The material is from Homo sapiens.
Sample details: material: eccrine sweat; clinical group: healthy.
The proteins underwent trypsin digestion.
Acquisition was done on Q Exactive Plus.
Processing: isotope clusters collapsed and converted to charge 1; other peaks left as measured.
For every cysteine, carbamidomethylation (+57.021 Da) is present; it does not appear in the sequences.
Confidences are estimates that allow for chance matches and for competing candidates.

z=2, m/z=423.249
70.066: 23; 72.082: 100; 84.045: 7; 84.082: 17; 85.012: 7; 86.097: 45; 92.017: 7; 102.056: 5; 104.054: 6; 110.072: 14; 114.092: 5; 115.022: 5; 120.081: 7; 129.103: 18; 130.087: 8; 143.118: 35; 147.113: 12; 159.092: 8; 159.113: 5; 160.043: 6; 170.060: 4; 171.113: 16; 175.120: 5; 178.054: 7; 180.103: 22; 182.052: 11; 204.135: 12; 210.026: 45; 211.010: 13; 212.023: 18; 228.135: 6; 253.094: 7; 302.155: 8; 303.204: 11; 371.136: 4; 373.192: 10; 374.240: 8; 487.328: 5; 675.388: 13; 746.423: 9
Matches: {"VAGMLAVGK": "confident, 99%"}
Molecular formula: C37H68N10O10S; Monoisotopic mass: 844.4841 Da; From protein: Protein-glutamine gamma-glutamyltransferase E (TGM3, Q08188); Residues: 489-497; Organism: Homo sapiens; Residues whose order the peaks leave open: none
Fragment annotation:
70.066: 23 = ?; 72.082: 100 = immonium V; 84.045: 7 = ?; 84.082: 17 = immonium K-NH3; 85.012: 7 = ?; 86.097: 45 = immonium L/I; 92.017: 7 = ?; 102.056: 5 = ?; 104.054: 6 = immonium M; 110.072: 14 = ?; 114.092: 5 = ?; 115.022: 5 = ?; 120.081: 7 = ?; 129.103: 18 = y1-H2O; 130.087: 8 = y1-NH3; 143.118: 35 = a2; 147.113: 12 = y1; 159.092: 8 = ?; 159.113: 5 = ?; 160.043: 6 = ?; 170.060: 4 = ?; 171.113: 16 = b2; 175.120: 5 = ?; 178.054: 7 = ?; 180.103: 22 = ?; 182.052: 11 = ?; 204.135: 12 = y2; 210.026: 45 = ?; 211.010: 13 = ?; 212.023: 18 = ?; 228.135: 6 = b3; 253.094: 7 = ?; 302.155: 8 = GML internal; 303.204: 11 = y3; 371.136: 4 = ?; 373.192: 10 = AGML internal; 374.240: 8 = y4; 487.328: 5 = y5; 675.388: 13 = y7; 746.423: 9 = y8